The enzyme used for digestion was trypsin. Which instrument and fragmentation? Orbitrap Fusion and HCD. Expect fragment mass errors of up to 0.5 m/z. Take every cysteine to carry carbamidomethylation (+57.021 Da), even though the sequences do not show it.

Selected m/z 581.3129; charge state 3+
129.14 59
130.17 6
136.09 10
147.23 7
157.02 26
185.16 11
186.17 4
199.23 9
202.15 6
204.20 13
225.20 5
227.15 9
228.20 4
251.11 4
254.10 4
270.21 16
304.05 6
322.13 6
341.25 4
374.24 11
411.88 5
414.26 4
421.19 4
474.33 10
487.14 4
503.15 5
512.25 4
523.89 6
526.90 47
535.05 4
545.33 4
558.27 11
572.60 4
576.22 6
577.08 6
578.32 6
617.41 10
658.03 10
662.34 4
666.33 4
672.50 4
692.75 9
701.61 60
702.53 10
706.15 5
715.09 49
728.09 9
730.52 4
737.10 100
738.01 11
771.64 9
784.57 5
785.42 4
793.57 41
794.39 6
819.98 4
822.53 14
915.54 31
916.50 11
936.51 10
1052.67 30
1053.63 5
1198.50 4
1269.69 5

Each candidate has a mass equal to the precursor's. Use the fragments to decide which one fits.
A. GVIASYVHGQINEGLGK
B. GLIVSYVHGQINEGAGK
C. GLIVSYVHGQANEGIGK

A
Per candidate, the matched b and y ions number 18 for A, 3 for B and 5 for C.

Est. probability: 99%
Matched peaks: 129.14 is a2 or y1-H2O; 136.09 is immonium Y; 147.23 is y1; 157.02 is b2; 204.20 is y2; 270.21 is b3; 341.25 is b4; 374.24 is y4; 414.26 is b8 2+; 526.90 is y10 2+; 617.41 is y6; 658.03 is y12 2+; 672.50 is b7-H2O; 701.61 is y13 2+; 728.09 is y14-H2O 2+; 730.52 is y7; 737.10 is y14 2+; 784.57 is y15-H2O 2+; 793.57 is y15 2+; 915.54 is y9; 916.50 is y9 isotope; 1052.67 is y10; 1053.63 is y10 isotope